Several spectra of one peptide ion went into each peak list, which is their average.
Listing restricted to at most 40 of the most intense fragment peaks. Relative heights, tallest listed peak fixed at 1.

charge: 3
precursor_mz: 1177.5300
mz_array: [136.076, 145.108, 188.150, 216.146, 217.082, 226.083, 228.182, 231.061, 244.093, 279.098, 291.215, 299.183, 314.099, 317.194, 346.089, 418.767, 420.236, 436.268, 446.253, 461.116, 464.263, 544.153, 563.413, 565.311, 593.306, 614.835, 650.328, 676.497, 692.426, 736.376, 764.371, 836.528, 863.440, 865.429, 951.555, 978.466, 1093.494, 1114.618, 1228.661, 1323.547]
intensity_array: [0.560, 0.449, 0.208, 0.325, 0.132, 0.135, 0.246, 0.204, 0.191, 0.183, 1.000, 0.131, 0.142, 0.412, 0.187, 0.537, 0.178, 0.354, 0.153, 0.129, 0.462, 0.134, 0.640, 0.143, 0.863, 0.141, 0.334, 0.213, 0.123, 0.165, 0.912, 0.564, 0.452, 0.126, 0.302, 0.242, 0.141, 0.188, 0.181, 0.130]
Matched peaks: {"136.076": "Imm-Y", "145.108": "intact tag", "188.150": "a(1)", "216.146": "b(1)", "217.082": "internal-DT", "226.083": "internal-EN-H2O", "231.061": "internal-DD", "244.093": "internal-EN", "279.098": "internal-YD", "291.215": "y(1)", "299.183": "b(2)-H2O", "317.194": "b(2)", "346.089": "internal-DDD", "418.767": "y(4)++", "436.268": "a(3)", "446.253": "b(3)-H2O", "461.116": "internal-DDDD", "464.263": "b(3)", "563.413": "y(2)", "565.311": "a(4)", "593.306": "b(4)", "614.835": "y(7)++", "650.328": "b(5)", "676.497": "y(3)", "736.376": "a(6)", "764.371": "b(6)", "836.528": "y(4)", "863.440": "b(7)", "951.555": "y(5)", "978.466": "b(8)", "1093.494": "b(9)", "1114.618": "y(6)", "1228.661": "y(7)", "1323.547": "b(11)"}
Rank 1: (+144.10)-ATFEGNVDDDDTVYDENEENYDC(+57.02)LK(+144.10)K(+144.10)
Certainty: very high
Modified residues: an iTRAQ 4-plex tag on the N-terminus, carbamidomethylation on C23, an iTRAQ 4-plex tag on K25 and an iTRAQ 4-plex tag on K26
Formula: C141[13C]9H224N35[15N]3O58S
Monoisotopic mass: 3529.5680 Da
Bond coverage: 17 of 25
Order not fixed by the main ion series: T12-E19

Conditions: Organism of origin: Plasmodium falciparum. Fragmentation was carried out by HCD.